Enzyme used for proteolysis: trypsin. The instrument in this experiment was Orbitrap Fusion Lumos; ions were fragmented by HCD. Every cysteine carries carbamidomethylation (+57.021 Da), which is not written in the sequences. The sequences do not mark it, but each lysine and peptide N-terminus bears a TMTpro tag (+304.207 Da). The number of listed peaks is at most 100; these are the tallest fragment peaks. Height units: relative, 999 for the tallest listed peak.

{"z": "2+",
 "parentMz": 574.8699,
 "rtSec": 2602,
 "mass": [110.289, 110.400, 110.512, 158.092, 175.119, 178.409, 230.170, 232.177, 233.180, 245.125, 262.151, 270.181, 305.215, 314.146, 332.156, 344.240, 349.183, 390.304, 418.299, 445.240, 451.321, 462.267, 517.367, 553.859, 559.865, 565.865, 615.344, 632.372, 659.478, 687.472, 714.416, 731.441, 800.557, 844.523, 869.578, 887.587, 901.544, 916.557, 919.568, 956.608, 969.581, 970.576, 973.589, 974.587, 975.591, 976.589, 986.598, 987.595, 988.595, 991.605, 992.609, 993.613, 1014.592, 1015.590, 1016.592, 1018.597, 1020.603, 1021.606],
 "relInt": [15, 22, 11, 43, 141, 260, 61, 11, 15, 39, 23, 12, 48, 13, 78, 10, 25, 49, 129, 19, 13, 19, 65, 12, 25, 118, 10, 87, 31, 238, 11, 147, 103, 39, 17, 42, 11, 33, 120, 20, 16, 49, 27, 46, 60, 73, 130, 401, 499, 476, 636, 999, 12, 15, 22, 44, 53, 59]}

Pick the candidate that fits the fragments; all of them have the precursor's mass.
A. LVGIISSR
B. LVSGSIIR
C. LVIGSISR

A - LVGIISSR.

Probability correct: 0.99
Ions assigned: y1-NH3 158.092; y1 175.119; y2-NH3 245.125; y2 262.151; int. VGI 270.181; whole tag 305.215; y3-NH3 332.156; y3 349.183; a1 390.304; b1 418.299; y4-NH3 445.240; y4 462.267; b2 517.367; parent-H2O^2 565.865; y6-NH3 615.344; y6 632.372; a4 659.478; b4 687.472; y7-NH3 714.416; y7 731.441; b5 800.557; b6-H2O 869.578; b6 887.587; b7-H2O 956.608